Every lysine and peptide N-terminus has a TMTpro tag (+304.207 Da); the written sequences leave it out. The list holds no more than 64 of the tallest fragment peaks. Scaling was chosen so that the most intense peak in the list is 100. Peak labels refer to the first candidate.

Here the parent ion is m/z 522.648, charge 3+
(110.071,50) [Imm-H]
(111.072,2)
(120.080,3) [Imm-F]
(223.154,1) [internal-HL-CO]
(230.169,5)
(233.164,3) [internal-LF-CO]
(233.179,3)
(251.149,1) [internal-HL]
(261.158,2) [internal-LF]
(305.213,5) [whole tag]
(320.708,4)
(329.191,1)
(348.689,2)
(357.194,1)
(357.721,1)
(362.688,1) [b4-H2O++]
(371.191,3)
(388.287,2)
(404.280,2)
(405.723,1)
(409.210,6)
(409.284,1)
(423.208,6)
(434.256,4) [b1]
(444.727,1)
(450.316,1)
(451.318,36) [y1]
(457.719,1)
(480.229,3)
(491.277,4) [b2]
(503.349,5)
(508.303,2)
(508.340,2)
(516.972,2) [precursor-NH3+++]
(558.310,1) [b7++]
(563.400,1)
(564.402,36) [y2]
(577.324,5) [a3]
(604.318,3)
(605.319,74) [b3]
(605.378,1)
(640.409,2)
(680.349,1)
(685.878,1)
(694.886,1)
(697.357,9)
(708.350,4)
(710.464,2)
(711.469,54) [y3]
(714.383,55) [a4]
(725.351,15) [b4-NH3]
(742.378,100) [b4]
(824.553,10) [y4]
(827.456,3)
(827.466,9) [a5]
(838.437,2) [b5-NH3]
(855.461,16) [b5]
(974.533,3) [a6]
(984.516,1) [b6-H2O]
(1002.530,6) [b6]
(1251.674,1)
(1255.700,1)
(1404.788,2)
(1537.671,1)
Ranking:
  EGNHLFLK - 99%
PTMs: only the fixed ones; Bonds covered: 7 of 7; Organism: Mus musculus; Neutral mass: 1564.922 Da; Order taken from the database: none

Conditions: The sample derives from Mus musculus. Sample details: strain: C57BL/6J; genotype: wild type; mixed in run: ages 6, 15, 24 and 30 months. Digestion protease: trypsin. Note that the instrument was Orbitrap Fusion Lumos.